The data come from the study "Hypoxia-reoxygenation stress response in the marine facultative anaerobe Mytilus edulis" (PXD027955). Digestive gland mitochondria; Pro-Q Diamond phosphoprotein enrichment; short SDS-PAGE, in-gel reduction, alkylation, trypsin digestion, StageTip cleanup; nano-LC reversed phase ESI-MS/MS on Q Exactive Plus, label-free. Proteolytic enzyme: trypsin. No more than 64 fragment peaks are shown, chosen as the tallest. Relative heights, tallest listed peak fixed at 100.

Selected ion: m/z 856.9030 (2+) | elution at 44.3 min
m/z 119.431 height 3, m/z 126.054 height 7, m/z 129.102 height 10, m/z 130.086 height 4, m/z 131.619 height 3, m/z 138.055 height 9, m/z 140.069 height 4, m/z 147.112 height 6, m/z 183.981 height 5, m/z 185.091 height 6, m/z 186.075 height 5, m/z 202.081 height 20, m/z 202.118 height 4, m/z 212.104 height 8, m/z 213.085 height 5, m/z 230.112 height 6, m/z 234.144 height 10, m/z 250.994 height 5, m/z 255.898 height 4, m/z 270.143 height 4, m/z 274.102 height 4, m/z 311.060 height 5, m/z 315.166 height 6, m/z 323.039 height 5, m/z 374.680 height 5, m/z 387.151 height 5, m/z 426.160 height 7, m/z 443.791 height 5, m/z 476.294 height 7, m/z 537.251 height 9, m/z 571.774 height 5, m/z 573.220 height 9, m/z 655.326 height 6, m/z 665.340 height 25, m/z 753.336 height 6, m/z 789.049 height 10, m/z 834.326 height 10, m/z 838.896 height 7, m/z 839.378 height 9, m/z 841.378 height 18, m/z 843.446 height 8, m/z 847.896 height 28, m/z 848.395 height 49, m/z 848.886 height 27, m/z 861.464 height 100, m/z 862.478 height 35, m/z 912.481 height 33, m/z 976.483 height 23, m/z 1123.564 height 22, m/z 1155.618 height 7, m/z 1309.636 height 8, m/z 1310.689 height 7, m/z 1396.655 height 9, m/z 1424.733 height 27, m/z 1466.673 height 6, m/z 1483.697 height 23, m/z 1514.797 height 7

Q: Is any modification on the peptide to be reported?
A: No modifications to list.

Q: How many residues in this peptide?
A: Peptide length = 16 residues.

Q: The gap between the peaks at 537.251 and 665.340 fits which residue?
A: gap=128.089; residue=lysine (K); residue mass=128.095

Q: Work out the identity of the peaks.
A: 129.102: y1-H2O | 130.086: y1-NH3 | 147.112: y1 | 202.118: a2 | 212.104: b2-H2O | 213.085: b2-NH3 | 230.112: b2 | 234.144: y2 | 274.102: internal SGE | 387.151: b4-NH3 | 537.251: y5 | 573.220: b6-NH3 | 655.326: y12 2+ | 665.340: y6 | 834.326: b8-H2O | 843.446: y8-H2O | 847.896: precursor-H2O 2+ | 848.395: precursor-NH3 2+ | 861.464: y8 | 976.483: y9 | 1123.564: y10 | 1309.636: y12 | 1396.655: y13 | 1466.673: y14-NH3 | 1483.697: y14

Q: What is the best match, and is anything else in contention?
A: QTSSGEFDPVKDSTSK
Estimated confidence: 99%

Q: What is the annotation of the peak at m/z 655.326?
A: Ion y12 2+ is the peak at m/z 655.326: the last 12 residues (GEFDPVKDSTSK), charge 2+.